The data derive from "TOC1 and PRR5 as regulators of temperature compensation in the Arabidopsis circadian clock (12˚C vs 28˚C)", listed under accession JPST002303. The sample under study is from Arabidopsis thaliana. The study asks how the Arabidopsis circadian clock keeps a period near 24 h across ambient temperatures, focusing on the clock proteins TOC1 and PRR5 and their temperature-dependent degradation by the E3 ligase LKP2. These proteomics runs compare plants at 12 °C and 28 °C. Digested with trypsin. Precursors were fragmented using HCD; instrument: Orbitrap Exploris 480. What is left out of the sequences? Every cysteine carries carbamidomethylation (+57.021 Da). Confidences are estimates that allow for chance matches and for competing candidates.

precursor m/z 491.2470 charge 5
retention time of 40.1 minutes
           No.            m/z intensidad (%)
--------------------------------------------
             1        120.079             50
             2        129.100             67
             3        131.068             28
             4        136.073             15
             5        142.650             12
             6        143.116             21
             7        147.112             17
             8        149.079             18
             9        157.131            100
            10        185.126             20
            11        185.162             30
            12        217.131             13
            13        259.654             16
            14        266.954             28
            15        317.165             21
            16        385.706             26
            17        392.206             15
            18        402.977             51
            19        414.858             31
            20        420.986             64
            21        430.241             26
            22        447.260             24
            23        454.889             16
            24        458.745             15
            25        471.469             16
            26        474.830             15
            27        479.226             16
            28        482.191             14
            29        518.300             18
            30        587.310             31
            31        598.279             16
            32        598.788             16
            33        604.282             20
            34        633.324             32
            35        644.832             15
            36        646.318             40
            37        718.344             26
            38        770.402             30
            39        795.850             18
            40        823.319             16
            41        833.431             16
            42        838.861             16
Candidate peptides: {"TDKPFGINGSM[Oxidation]DLRDGVDASGRK": "90%"}
Elemental formula: C101H166N32O37S
Theoretical neutral mass: 2451.1812 Da
Precursor error: +7.1 ppm
Explained intensity: 37%
Backbone bonds with an ion: 8 of 22
Measured neutral mass: 2451.199 Da
Residues whose order the peaks leave open: T1-G6, I7-S10, L13-V17, S20-R22
Fragment annotation: {"immonium F": 120.079, "y1-H2O": 129.100, "y1": 147.112, "y5^2+": 259.654, "y6^2+": 317.165, "y4-NH3": 430.241, "y4": 447.260, "y13^3+": 479.226, "y5": 518.300, "y11^2+": 587.310, "y6": 633.324, "y12^2+": 644.832, "b6": 646.318, "y13^2+": 718.344}